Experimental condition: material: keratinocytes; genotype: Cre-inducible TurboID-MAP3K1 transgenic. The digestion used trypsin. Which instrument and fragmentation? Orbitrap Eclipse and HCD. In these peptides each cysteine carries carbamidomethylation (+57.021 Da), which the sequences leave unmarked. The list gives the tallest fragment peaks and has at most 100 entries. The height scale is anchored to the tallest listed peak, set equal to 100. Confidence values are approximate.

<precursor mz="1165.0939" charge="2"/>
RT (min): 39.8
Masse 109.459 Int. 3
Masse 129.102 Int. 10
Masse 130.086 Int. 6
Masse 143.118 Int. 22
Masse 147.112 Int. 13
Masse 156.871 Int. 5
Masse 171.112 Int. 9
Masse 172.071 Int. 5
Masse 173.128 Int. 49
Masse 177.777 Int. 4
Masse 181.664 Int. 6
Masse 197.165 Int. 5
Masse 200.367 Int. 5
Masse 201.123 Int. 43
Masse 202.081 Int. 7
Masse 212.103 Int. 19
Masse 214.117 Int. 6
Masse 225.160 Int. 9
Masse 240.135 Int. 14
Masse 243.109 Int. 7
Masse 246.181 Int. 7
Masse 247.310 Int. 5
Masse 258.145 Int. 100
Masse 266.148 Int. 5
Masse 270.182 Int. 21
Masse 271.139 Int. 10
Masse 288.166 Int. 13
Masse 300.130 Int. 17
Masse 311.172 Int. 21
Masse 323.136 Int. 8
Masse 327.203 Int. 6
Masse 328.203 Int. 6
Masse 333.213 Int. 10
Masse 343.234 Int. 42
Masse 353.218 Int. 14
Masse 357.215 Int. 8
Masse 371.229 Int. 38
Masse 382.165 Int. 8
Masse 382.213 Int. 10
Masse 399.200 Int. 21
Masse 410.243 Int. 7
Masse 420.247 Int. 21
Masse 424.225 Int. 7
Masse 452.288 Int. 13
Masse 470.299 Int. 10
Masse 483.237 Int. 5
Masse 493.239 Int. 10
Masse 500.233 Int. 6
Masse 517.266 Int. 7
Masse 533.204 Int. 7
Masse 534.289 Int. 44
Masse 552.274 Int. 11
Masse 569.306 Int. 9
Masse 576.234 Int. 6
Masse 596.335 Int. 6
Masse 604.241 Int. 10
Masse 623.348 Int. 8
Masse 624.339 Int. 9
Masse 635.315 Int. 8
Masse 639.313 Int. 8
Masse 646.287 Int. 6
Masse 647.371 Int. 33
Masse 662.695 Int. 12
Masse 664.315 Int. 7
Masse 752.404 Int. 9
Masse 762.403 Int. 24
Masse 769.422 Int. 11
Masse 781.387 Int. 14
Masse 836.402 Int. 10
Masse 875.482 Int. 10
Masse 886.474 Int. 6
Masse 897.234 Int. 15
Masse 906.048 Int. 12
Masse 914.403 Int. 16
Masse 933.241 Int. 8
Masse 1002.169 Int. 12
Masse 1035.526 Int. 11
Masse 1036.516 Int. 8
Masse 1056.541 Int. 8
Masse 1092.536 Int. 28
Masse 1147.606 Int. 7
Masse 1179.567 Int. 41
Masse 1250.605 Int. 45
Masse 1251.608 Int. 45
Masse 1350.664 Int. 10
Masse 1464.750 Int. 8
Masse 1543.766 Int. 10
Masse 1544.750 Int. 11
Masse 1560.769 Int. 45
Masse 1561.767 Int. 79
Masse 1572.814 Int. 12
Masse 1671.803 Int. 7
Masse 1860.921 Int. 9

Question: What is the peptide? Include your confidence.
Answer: TVGIVGNQPNVASGCLDINSSVK
P(correct): 0.99

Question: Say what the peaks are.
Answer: 129.102 is y(1)-H2O, 130.086 is y(1)-NH3, 143.118 is internal-GI-CO, 147.112 is y(1), 171.112 is internal-GI, 172.071 is internal-GN, 173.128 is a(2), 201.123 is b(2), 202.081 is internal-NS, 212.103 is internal-PN, 214.117 is internal-NV, 240.135 is b(3)-H2O, 243.109 is internal-NQ, 246.181 is y(2), 258.145 is b(3), 270.182 is internal-VGI, 271.139 is internal-VGN, 300.130 is internal-GNQ, 311.172 is internal-PNV, 327.203 is internal-GIVG, 333.213 is y(3), 343.234 is a(4), 353.218 is b(4)-H2O, 371.229 is b(4), 399.200 is internal-VGNQ, 420.247 is y(4), 452.288 is b(5)-H2O, 470.299 is b(5), 517.266 is y(5)-NH3, 534.289 is y(5), 623.348 is b(7)-H2O, 624.339 is b(7)-NH3, 647.371 is y(6), 762.403 is y(7), 769.422 is b(8), 836.402 is y(16)-NH3++, 875.482 is y(8), 1035.526 is y(9), 1036.516 is y(20)++, 1092.536 is y(10), 1179.567 is y(11), 1250.605 is y(12), 1251.608 is y(12) isotope, 1560.769 is y(15), 1561.767 is y(15) isotope, 1671.803 is y(16)-NH3

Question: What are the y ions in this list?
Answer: y1, y2, y3, y4, y5, y6, y7, y8, y9, y10, y11, y12, y15 and y20.